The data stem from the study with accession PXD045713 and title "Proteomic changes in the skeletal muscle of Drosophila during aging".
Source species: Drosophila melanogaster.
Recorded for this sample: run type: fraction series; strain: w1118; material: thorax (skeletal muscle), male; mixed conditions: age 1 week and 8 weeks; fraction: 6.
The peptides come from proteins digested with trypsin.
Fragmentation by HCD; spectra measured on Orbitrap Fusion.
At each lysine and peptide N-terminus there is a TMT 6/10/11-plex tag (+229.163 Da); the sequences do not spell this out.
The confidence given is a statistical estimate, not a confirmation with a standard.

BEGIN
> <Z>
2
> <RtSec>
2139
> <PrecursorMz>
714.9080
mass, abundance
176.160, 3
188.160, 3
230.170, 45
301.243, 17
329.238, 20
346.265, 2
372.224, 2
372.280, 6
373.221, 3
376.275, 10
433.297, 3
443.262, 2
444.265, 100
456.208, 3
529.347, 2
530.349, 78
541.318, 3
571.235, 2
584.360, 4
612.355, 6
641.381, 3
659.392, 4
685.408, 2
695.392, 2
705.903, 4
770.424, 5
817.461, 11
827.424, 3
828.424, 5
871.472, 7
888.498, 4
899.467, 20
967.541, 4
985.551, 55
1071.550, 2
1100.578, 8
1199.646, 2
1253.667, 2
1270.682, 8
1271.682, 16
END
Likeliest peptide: VDPATGEPGK - secure
Mods: only the fixed ones | Calculated mass: 1427.8026 Da | Matched intensity: 87% | Bonds covered: 8 of 9 | From protein: FAM172 family protein homolog CG10038 (CG10038, Q95RN0) | Position in protein: 50-59 | Measured neutral mass: 1427.801 Da | Residues whose order the peaks leave open: T5-G6
Annotation:
230.170  whole tag
301.243  a1+
329.238  b1+
376.275  y1+
433.297  y2+
444.265  b2+
456.208  internal-PATGE
530.349  y3+
541.318  b3+
584.360  a4+
612.355  b4+
641.381  y4-H2O+
659.392  y4+
695.392  b5-H2O+
705.903  precursor-H2O++
770.424  b6+
817.461  y6+
871.472  y7-NH3+
888.498  y7+
899.467  b7+
967.541  y8-H2O+
985.551  y8+
1100.578  y9+